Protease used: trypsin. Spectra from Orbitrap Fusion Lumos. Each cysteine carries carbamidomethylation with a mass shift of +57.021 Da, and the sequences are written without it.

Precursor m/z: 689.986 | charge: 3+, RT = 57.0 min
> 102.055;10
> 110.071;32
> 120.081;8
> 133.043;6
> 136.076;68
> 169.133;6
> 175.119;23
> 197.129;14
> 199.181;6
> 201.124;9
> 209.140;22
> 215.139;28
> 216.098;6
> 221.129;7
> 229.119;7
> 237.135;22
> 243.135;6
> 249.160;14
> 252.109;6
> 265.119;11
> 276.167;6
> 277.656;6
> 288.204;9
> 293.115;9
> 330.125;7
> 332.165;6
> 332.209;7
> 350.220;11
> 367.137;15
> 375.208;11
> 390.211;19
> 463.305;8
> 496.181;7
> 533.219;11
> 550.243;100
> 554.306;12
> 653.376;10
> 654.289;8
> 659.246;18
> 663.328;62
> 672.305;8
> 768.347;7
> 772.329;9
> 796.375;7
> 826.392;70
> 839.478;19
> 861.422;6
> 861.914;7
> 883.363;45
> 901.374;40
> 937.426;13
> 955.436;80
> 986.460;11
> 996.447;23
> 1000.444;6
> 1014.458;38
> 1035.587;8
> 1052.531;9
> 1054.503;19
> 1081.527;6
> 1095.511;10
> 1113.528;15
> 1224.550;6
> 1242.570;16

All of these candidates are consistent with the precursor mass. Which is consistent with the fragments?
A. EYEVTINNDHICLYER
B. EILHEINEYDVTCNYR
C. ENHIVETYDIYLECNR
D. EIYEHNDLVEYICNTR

Candidate D. Matches (b and y ions) = 2 for A, 2 for B, 2 for C and 15 for D.

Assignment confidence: confident
Interpreted peaks: y4 550.243; y7 955.436; y6 826.392; immonium Y 136.076; y5 663.328; b7-H2O 883.363; b7 901.374; b8 1014.458; immonium H 110.071; a2 215.139; b8-H2O 996.447; y1 175.119; y8 1054.503; y3 390.211; b10 1242.570; internal-HND 367.137; b9 1113.528; y7-H2O 937.426; y4-NH3 533.219; a8 986.460; internal-YE-CO 265.119; a1 102.055; b9-H2O 1095.511; internal-DL-CO 201.124; internal-YE 293.115; b5 672.305; b5-H2O 654.289; internal-DL 229.119; internal-EHND 496.181; b10-H2O 1224.550; immonium C(cam) 133.043; internal-HN 252.109; y5++ 332.165; y2 276.167; internal-NT 216.098; b2 243.135
Likely interfering peptide: HVIILM[+15.9949]TDGLHNMGGDPVSVVHEIR [z=4] - b2 237.135; y2 288.204; b3 350.220; b4 463.305; y4 554.306; y5 653.376; y7 839.478